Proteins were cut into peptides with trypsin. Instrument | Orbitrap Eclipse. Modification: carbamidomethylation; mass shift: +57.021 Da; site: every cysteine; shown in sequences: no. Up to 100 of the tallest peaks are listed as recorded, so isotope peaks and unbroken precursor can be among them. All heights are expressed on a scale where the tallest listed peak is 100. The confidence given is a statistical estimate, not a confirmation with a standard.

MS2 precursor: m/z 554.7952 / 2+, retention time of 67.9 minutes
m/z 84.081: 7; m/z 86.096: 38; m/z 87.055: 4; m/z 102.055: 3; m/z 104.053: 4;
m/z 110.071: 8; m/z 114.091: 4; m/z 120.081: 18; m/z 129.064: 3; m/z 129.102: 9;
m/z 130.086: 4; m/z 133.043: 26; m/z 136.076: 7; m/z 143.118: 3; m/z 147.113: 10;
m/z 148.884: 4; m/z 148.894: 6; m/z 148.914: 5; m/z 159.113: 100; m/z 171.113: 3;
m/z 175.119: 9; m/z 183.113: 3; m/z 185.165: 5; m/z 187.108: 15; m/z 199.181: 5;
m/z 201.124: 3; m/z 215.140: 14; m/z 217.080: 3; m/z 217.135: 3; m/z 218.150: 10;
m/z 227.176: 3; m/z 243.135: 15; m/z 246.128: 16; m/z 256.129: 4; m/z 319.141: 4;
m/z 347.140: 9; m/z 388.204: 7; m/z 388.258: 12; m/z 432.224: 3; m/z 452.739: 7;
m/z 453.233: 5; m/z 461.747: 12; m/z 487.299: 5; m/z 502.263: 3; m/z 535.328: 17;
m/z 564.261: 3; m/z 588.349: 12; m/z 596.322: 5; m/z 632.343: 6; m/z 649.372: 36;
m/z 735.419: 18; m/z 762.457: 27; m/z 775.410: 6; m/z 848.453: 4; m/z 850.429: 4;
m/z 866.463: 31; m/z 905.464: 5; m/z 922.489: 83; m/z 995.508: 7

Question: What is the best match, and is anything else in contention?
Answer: SVCLNFGLAK
P(correct): 0.99

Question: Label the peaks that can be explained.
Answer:
* 84.081 = imm(K-NH3)
* 86.096 = imm(L/I)
* 87.055 = imm(N)
* 120.081 = imm(F)
* 129.102 = y1-H2O
* 130.086 = y1-NH3
* 133.043 = imm(C(cam))
* 143.118 = GL-CO internal
* 147.113 = y1
* 159.113 = a2
* 171.113 = GL internal
* 187.108 = b2
* 201.124 = y2-NH3
* 218.150 = y2
* 319.141 = NFG internal
* 347.140 = b3
* 388.258 = y4
* 432.224 = LNFG internal
* 453.233 = y8-NH3²⁺
* 461.747 = y8²⁺
* 535.328 = y5
* 632.343 = y6-NH3
* 649.372 = y6
* 762.457 = y7
* 905.464 = y8-NH3
* 922.489 = y8

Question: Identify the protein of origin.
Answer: glutamine--tRNA ligase (TGME49_217460, A0A125YXL3), residues 293 to 302.

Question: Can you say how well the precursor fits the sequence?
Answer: Error in ppm: +1.1 (calculated m/z 554.7946).